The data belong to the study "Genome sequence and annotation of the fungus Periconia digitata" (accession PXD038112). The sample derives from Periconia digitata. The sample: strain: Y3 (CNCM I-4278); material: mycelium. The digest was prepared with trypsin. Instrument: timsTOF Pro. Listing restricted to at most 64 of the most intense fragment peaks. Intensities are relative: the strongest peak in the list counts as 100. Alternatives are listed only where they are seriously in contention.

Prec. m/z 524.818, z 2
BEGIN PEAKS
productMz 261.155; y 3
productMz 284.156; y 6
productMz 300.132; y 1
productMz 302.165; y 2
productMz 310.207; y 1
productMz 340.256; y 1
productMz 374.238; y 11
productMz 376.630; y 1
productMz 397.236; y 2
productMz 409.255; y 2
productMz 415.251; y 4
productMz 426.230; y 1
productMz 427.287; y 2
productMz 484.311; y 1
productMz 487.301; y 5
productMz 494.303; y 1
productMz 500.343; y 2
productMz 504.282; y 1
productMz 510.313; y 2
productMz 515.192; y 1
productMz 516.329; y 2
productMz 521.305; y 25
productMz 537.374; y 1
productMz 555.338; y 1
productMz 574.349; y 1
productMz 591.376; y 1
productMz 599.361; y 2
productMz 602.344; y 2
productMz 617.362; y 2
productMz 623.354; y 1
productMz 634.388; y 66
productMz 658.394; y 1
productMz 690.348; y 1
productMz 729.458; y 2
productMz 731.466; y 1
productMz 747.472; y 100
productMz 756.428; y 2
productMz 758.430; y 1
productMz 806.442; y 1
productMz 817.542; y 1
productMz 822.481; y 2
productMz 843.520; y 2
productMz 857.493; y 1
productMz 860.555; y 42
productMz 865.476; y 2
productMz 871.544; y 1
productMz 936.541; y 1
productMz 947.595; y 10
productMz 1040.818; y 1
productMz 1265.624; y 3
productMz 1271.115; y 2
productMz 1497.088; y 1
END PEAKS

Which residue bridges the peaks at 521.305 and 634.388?
Gap of 113.083 observed, consistent with residue mass 113.084 for leucine or isoleucine (L/I).

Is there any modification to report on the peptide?
No.

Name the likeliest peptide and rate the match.
TSIILFLNK
Estimated confidence: 99%

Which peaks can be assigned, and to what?
261.155 (y2) | 374.238 (y3) | 521.305 (y4) | 634.388 (y5) | 747.472 (y6) | 860.555 (y7) | 947.595 (y8) | 415.251 (b4) | 504.282 (y4-NH3) | 617.362 (y5-NH3) | 284.156 (b3-H2O) | 340.256 (int. IIL) | 427.287 (int. SIIL)

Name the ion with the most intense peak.
At m/z 747.472: y6, corresponding to the last 6 residues (ILFLNK), charge 1+.

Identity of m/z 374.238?
The peak at m/z 374.238 is assigned to y3, which represents the last 3 residues (LNK), charge 1+.

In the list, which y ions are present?
y2, y3, y4, y5, y6, y7 and y8.

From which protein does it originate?
Guanine nucleotide binding protein, alpha subunit (PDIGIT_LOCUS7111, A0A9W4XV53), residues 265 to 273; it is shared, with other genes numbering 1.